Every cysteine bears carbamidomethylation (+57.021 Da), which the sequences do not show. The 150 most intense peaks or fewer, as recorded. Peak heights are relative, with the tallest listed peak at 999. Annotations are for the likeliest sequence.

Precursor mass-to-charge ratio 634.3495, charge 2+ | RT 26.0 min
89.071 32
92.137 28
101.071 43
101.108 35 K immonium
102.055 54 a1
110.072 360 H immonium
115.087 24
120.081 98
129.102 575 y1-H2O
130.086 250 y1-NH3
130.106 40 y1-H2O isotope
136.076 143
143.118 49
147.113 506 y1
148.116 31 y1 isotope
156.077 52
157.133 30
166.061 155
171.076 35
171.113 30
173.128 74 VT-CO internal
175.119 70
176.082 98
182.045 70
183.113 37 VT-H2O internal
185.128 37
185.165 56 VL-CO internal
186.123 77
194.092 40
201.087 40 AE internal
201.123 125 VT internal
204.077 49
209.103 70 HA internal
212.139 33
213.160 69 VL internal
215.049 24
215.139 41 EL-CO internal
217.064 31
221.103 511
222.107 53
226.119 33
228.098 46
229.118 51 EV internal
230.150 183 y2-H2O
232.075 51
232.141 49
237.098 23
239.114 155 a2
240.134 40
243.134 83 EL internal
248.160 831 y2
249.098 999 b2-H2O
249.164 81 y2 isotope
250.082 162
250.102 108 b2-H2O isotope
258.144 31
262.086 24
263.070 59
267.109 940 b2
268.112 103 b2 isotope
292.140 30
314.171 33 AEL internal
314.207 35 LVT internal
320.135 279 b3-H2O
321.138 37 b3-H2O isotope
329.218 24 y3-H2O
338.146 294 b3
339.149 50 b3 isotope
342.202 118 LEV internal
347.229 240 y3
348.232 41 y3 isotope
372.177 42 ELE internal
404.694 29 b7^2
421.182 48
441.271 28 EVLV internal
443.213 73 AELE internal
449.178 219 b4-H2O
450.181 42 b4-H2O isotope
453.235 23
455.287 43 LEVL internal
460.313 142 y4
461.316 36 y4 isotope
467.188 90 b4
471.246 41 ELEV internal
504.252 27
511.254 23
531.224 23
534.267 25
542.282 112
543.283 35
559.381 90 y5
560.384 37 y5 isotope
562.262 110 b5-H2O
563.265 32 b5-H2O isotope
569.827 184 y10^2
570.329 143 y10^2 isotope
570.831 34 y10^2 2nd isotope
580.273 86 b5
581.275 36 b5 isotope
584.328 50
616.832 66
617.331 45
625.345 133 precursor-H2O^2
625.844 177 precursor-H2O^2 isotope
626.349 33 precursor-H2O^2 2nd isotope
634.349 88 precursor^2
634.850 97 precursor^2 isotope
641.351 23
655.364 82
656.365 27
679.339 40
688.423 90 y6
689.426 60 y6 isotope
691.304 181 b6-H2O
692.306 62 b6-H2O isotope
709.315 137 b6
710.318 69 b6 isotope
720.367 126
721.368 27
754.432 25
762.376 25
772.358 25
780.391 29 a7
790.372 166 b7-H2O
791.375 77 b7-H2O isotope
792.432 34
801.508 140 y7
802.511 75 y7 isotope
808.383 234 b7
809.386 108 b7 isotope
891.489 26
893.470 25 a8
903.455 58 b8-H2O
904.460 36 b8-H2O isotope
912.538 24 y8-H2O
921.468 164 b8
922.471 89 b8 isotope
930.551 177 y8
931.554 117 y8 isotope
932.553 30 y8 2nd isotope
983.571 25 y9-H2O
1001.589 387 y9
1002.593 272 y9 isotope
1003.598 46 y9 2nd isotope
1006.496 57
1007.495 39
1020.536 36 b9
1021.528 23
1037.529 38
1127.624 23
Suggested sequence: EHAELEVLVTK
How sure: high, 99%
Modifications: none | Precursor error: +2.0 ppm | Share of listed intensity explained: 78% | Bond coverage: 10 of 10 | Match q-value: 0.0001 | Precursor neutral mass: 1266.684 Da | Stretches of unproven order: none

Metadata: Recorded for this sample: organism: SEM1b microbial consortium (Ruminiclostridium thermocellum, Coprothermobacter proteolyticus, Methanothermobacter thermautotrophicus and others); material: cells from culture; medium: spruce cellulose medium; time: 23 h. The digesting enzyme was trypsin. MS/MS on Q Exactive, fragmentation by HCD.